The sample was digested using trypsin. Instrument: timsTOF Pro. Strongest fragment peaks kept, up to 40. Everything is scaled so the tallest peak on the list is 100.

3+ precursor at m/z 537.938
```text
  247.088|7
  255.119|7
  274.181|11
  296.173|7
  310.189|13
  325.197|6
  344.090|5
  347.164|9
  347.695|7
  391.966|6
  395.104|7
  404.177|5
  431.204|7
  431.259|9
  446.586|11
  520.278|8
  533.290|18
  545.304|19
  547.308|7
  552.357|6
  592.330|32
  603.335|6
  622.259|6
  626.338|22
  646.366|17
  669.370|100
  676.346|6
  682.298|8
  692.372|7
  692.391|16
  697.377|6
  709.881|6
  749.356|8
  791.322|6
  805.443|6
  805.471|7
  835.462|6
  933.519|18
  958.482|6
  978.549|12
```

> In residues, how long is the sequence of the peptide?
14 residues in total.

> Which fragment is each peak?
431.259 y4 | 545.304 y5 | 692.372 y6 | 805.443 y7 | 933.519 y8 | 592.330 y10++ | 669.370 y12++ | 404.177 b7++ | 247.088 a2 | 646.366 PGHIQI internal

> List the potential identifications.
#1 NC[+57.0215]PGHIQIFNVGQK [firm]

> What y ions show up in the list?
y4, y5, y6, y7, y8, y10 and y12.

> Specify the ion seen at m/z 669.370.
mz=669.370; ion=y12++; description=the last 12 residues (PGHIQIFNVGQK), charge 2+

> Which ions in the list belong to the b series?
b7.

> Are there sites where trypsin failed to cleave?
No, none.